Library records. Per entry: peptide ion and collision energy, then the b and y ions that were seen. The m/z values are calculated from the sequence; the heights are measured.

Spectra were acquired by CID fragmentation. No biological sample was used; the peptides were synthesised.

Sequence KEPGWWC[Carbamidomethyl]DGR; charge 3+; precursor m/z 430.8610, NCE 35
174.087	1 (y3++)
175.119	12 (y1)
178.102	1 (b3++)
206.613	1 (b4++)
232.140	12 (y2)
254.103	20 (y4++)
258.145	10 (b2)
299.653	19 (b5++)
347.142	100 (y5++)
347.167	100 (y3)
355.198	5 (b3)
392.692	76 (b6++)
412.219	62 (b4)
440.182	4 (y6++)
468.693	12 (y7++)
472.708	34 (b7++)
507.198	87 (y4)
517.219	56 (y8++)
530.221	24 (b8++)
558.732	5 (b9++)
581.740	12 (y9++)
598.298	48 (b5)
693.277	15 (y5)
784.378	8 (b6)
879.357	1 (y6)
936.378	1 (y7)

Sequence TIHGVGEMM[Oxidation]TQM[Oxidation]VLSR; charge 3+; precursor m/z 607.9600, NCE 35
175.119	4 (y1)
188.121	32 (y3++)
205.113	6 (b4++)
215.139	5 (b2)
237.655	1 (y4++)
254.648	1 (b5++)
262.151	70 (y2)
283.158	1 (b6++)
311.173	6 (y5++)
347.680	1 (b7++)
352.198	18 (b3)
375.202	86 (y6++)
375.235	86 (y3)
409.219	7 (b4)
413.200	10 (b8++)
425.726	37 (y7++)
474.303	62 (y4)
486.717	59 (b9++)
499.244	58 (y8++)
508.288	52 (b5)
537.241	54 (b10++)
565.309	54 (b6)
601.271	3 (b11++)
621.339	100 (y5)
629.285	4 (y10++)
657.796	21 (y11++)
674.788	61 (b12++)
694.352	50 (b7)
707.330	7 (y12++)
724.323	76 (b13++)
735.841	10 (y13++)
749.397	52 (y6)
804.371	15 (y14++)
824.381	55 (b15++)
825.392	74 (b8)
850.445	76 (y7)
860.913	3 (y15++)
972.428	26 (b9)
997.481	11 (y8)
1073.475	6 (b10)
1201.534	4 (b11)
1314.585	1 (y11)
1348.569	1 (b12)

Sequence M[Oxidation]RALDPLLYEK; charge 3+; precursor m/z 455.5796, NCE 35
147.113	2 (y1)
188.094	1 (b3++)
220.113	1 (y3++)
244.636	3 (b4++)
276.655	5 (y4++)
302.150	46 (b5++)
304.144	1 (b2)
333.197	1 (y5++)
350.676	23 (b6++)
375.181	3 (b3)
381.723	100 (y6++)
407.218	49 (b7++)
439.219	51 (y3)
439.237	51 (y7++)
463.760	19 (b8++)
488.265	8 (b4)
531.297	2 (y9++)
545.292	4 (b9++)
552.303	68 (y4)
603.292	68 (b5)
609.813	4 (b10++)
665.387	8 (y5)
700.345	15 (b6)
762.440	26 (y6)
813.429	10 (b7)
877.467	2 (y7)
926.513	1 (b8)

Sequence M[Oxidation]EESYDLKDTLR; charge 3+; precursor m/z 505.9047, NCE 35
175.119	3 (y1)
195.129	3 (y3++)
277.085	8 (b2)
288.203	1 (y2)
316.690	5 (y5++)
373.232	100 (y6++)
389.251	13 (y3)
406.128	16 (b3)
430.745	10 (y7++)
493.160	4 (b4)
504.278	1 (y4)
512.277	3 (y8++)
555.793	37 (y9++)
564.232	4 (b9++)
614.756	1 (b10++)
620.314	70 (y10++)
632.373	5 (y5)
656.223	3 (b5)
671.298	1 (b11++)
684.836	22 (y11++)
745.457	2 (y6)
771.250	17 (b6)
860.484	1 (y7)
884.334	1 (b7)
1012.429	1 (b8)
1228.504	1 (b10)

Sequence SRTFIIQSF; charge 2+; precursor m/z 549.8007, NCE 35
166.086	20 (y1)
244.140	4 (b2)
253.118	63 (y2)
303.174	1 (b5++)
345.188	2 (b3)
359.716	3 (b6++)
381.177	38 (y3)
423.745	11 (b7++)
467.261	74 (b8++)
492.257	10 (b4)
494.261	39 (y4)
506.285	1 (y8++)
605.341	57 (b5)
607.345	5 (y5)
718.425	72 (b6)
754.413	1 (y6)
846.483	100 (b7)
855.461	7 (y7)
933.515	26 (b8)